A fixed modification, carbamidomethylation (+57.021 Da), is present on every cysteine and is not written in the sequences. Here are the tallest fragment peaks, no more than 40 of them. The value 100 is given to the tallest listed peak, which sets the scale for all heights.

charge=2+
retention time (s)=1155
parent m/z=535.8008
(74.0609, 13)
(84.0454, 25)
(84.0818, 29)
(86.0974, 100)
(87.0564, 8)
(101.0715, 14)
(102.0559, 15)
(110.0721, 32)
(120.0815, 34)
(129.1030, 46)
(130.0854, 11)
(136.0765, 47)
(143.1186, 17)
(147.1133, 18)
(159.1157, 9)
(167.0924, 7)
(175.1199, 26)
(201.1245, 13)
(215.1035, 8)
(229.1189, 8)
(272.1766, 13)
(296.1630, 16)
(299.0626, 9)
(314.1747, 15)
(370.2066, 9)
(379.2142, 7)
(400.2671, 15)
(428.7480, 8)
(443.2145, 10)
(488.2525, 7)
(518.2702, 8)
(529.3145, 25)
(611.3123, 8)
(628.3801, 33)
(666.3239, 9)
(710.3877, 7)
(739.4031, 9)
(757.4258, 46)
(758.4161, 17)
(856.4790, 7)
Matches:
#1 [Formyl]-VSVEVEKPR: 90%
Molecular formula: C46H79N13O16 | Theoretical neutral mass: 1069.5768 Da | Mass error: +9.6 ppm | Intensity explained: 42% | Bonds covered: 7 of 8 | Protein match: Ketohexokinase (KHK, P50053) | Order not shown by the fragments: V1-S2
Fragment matches: {"84.0454": "imm E-18", "84.0818": "imm K-17", "102.0559": "imm E", "175.1199": "y1", "215.1035": "b2", "272.1766": "y2", "296.1630": "b3-18", "314.1747": "b3", "370.2066": "y6-18^2", "379.2142": "y6^2", "400.2671": "y3", "428.7480": "y7^2", "443.2145": "b4", "529.3145": "y4", "628.3801": "y5", "739.4031": "y6-18", "757.4258": "y6", "856.4790": "y7"}

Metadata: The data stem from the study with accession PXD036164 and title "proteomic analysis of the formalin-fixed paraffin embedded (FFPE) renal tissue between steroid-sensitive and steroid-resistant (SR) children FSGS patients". Sample source (organism): Homo sapiens. Recorded for this sample: material: kidney biopsy, formalin-fixed paraffin-embedded; clinical group: focal segmental glomerulosclerosis (children). The protease used was trypsin. For these measurements the instrument was Q Exactive HF and fragmentation was done by HCD.